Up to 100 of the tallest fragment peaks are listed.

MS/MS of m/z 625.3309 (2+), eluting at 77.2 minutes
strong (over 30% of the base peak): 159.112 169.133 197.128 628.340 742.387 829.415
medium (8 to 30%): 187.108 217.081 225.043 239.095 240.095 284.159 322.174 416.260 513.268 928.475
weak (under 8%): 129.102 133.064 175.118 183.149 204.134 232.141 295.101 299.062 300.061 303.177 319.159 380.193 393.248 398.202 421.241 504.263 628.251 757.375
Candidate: (pyro)-QIPVSNPDLAGR (prob. 99%)
Formula: C54H88N16O18 | Theoretical neutral mass: 1248.6463 Da | Bond coverage: 9 of 11 | Measured neutral mass: 1248.647 Da | Residues whose order the peaks leave open: Q1-I2, P7-D8
Annotation: 159.112 (int. VS-28) | 175.118 (y1) | 187.108 (int. VS) | 197.128 (a2) | 232.141 (y2) | 284.159 (int. PVS) | 303.177 (y3) | 322.174 (b3) | 393.248 (a4) | 398.202 (int. PVSN) | 416.260 (y4) | 421.241 (b4) | 504.263 (y10-18(2+)) | 513.268 (y10(2+)) | 628.340 (y6) | 742.387 (y7) | 829.415 (y8) | 928.475 (y9)

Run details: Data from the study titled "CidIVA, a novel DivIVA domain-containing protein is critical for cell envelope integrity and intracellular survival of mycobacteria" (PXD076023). The sample: organism: Mycobacterium smegmatis; material: cell lysate immunoprecipitate; treatment: anti-FLAG pull-down; time: 12 h growth. The protease used was trypsin. Instrument: orbitrap (fragmentation by HCD).